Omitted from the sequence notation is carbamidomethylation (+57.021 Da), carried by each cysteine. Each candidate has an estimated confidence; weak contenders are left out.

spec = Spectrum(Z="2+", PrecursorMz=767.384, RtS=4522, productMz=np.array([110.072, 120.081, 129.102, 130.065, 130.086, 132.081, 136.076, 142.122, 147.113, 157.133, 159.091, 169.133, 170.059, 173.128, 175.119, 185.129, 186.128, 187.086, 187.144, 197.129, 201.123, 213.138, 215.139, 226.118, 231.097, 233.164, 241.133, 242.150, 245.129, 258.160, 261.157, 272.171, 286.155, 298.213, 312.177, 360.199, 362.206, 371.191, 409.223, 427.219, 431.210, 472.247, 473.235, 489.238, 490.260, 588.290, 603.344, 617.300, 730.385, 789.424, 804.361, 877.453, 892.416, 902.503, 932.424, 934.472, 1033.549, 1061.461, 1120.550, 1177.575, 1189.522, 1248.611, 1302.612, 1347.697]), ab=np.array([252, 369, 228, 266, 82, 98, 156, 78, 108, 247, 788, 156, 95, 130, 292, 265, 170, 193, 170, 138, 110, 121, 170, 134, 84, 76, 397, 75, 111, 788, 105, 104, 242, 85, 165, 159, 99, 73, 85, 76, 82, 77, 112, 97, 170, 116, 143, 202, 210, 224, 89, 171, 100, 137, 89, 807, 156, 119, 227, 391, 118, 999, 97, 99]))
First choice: WVAGWGFLQENAR, confident, 99%
Modified residues: none
Elemental formula: C72H100N20O18
Monoisotopic mass: 1532.7524 Da
Bond coverage: 10 of 12
Measured neutral mass: 1532.753 Da
Matched peaks: 1248.611 -> y11 | 934.472 -> y8 | 159.091 -> Imm-W | 258.160 -> a2 | 1177.575 -> y10 | 120.081 -> Imm-F | 175.119 -> y1 | 286.155 -> b2 | 1120.550 -> y9 | 730.385 -> y6 | 617.300 -> y5 | 877.453 -> y7 | 360.199 -> y3 | 489.238 -> y4 | 242.150 -> LQ internal | 371.191 -> LQE internal

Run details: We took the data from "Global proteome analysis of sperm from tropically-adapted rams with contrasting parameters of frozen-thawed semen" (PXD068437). Sample source (organism): Ovis aries. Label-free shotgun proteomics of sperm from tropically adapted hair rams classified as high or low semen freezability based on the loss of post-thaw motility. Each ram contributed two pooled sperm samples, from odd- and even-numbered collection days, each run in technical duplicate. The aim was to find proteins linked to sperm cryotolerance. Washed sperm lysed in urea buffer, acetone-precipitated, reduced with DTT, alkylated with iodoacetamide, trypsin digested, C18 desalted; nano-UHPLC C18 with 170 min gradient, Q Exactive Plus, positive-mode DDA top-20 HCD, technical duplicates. Sample details: strain: hair sheep. Digested with trypsin. Spectrometer: Q Exactive Plus.